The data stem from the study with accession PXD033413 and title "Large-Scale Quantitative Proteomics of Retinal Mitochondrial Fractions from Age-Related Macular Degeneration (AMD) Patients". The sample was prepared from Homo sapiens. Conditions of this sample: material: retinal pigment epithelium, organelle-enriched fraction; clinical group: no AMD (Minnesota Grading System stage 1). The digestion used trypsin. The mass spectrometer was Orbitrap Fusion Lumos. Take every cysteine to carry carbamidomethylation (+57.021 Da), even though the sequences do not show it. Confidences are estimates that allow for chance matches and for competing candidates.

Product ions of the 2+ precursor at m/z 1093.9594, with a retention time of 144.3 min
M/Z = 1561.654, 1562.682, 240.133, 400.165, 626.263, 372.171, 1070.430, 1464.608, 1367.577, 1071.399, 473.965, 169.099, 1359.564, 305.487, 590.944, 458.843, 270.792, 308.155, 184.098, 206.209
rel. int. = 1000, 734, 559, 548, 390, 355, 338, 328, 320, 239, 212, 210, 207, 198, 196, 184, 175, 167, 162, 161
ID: PAACPEPPPEAPTEDDHDEL (prob. 90%)
Elemental formula: C92H135N23O37S
Cleavages seen: 7 of 19
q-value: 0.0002
Protein's organism: Homo sapiens
Specificity: one end was not made by the enzyme
Order not shown by the fragments: P1-A2, P5-E6, P9-A11, P12-L20
Peak assignments:
| m/z | ion |
|---|---|
| 1070.43 | y9 |
| 1367.58 | y12 |
| 1464.61 | y13 |
| 1561.65 | y14 |
| 169.10 | b2 |
| 240.13 | b3 |
| 400.17 | b4 |
| 626.26 | b6 |
| 372.17 | a4 |